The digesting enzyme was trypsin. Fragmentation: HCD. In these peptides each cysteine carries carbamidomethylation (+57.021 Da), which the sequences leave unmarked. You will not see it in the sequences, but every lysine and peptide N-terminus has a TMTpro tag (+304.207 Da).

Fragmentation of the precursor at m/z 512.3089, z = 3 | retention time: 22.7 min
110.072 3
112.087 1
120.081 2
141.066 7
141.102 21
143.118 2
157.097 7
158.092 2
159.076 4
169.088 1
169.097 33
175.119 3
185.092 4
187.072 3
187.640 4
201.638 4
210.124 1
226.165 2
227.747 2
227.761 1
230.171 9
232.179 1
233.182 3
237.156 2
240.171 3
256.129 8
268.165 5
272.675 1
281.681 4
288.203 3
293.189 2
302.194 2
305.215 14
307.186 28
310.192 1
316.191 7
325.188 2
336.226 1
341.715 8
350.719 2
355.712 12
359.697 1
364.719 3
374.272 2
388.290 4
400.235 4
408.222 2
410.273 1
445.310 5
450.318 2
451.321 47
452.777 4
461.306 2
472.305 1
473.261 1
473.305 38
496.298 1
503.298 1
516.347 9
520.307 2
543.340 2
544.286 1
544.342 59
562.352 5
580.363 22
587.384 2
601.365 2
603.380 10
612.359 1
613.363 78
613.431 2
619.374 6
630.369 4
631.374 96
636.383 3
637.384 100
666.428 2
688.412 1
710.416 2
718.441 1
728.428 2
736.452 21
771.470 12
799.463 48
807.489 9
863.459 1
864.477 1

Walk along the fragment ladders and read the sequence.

Precursor: m/z 512.3089; charge: 3+; neutral mass: 1533.905 Da.

y series (read from the C-terminus; start 19.018, water plus a proton):
y1 451.321: +432.303 = K(+304.21)
y2 580.363: +129.042 = E
y3 637.384: +57.021 = G
y4 736.452: +99.068 = V
y5 807.489: +71.037 = A
Spacing between the final y ion and MH+: 727.42 = unidentified residues

In the b series, reading runs from the N-terminus and begins at a proton (1.007):
b2 473.305: +472.298 = a gap that fits A + P, after taking off the terminal +304.21 (order open)
b3 544.342: +71.037 = A
b4 631.374: +87.032 = S
b5 728.428: +97.054 = P
b6 799.463: +71.035 = A

These steps get as far as (472.298 Da)ASPAVGEK, leaving the gaps open.

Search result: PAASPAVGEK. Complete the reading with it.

[TMTpro]-PA accounts for the 472.298 gap (calc. 472.297).
Calculated mass 1533.901 Da; observed 1533.905 Da.

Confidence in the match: 99%
Interpreted peaks: [(451.321, "y1+"), (226.165, "y1++"), (580.363, "y2+"), (637.384, "y3+"), (736.452, "y4+"), (807.489, "y5+"), (452.777, "y6++"), (473.305, "b2+"), (544.342, "b3+"), (631.374, "b4+"), (728.428, "b5+"), (799.463, "b6+"), (562.352, "y2-H2O+"), (281.681, "y2-H2O++"), (619.374, "y3-H2O+"), (310.192, "y3-H2O++"), (718.441, "y4-H2O+"), (613.363, "b4-H2O+"), (710.416, "b5-H2O+"), (374.272, "a1+"), (445.310, "a2+"), (516.347, "a3+"), (603.380, "a4+"), (771.470, "a6+"), (141.066, "internal AS-H2O"), (141.102, "internal PA-CO"), (157.097, "internal VG"), (159.076, "internal AS"), (169.097, "internal PA"), (185.092, "internal SP"), (187.072, "internal GE"), (256.129, "internal ASP"), (268.165, "internal PAV"), (325.188, "internal PAVG"), (305.215, "whole tag")]